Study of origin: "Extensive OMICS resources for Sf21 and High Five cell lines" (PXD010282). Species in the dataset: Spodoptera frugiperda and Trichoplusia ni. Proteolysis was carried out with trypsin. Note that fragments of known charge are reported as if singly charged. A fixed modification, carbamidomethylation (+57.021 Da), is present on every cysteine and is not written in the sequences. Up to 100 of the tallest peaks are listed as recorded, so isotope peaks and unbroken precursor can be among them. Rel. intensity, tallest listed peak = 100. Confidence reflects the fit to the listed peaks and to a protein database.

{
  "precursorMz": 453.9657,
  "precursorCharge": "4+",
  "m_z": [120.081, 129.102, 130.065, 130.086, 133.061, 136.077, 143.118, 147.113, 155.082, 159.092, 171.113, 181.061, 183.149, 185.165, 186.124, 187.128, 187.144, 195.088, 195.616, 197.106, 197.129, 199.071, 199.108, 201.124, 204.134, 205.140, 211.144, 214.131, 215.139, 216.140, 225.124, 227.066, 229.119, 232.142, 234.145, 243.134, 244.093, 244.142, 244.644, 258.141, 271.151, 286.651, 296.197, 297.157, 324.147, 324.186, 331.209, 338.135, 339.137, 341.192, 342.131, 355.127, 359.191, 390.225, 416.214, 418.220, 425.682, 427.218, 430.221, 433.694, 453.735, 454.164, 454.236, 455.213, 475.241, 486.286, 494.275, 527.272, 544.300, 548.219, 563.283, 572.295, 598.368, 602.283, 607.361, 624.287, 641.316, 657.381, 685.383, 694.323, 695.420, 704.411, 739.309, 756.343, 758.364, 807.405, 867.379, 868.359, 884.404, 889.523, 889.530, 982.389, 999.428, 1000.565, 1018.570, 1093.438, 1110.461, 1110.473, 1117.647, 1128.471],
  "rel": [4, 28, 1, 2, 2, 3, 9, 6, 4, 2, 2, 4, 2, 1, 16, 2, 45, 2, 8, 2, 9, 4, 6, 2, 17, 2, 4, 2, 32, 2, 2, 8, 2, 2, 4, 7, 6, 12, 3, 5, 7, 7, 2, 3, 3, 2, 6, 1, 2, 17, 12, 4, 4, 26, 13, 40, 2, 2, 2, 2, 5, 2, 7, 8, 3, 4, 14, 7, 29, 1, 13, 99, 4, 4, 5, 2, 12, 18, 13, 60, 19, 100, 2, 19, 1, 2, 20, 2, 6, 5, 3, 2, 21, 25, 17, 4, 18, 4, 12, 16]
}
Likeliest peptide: GRGFPGIEDQDNWHGK
Estimated confidence: secure
Elemental formula: C79H113N25O25
Monoisotopic mass: 1811.8339 Da
Error: -0.1 ppm
Backbone bonds with an ion: 14 of 15
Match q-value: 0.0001
Taxon: Trichoplusia ni
Order not fixed by the main ion series: G1-R2
Labelled peaks:
b(6): 572.30
b(4): 418.22
a(6): 544.30
y(1)-H2O: 129.10
a(4): 390.23
y(8): 999.43
y(7)-NH3: 867.38
y(6): 756.34
y(9)-H2O: 1110.46
a(7): 657.38
y(2): 204.13
y(3): 341.19
y(2)-H2O: 186.12
y(9): 1128.47
b(7): 685.38
y(5): 641.32
b(6) 2+: 286.65
y(4): 527.27
b(3): 271.15
y(7): 884.40
y(1): 147.11
b(5) 2+: 258.14
immonium F: 120.08
immonium W: 159.09
b(2): 214.13
y(1)-NH3: 130.09
y(7)-H2O 2+: 433.69
b(2)-NH3: 197.11
y(2)-H2O 13C: 187.13
y(2) 13C: 205.14
y(5)-NH3: 624.29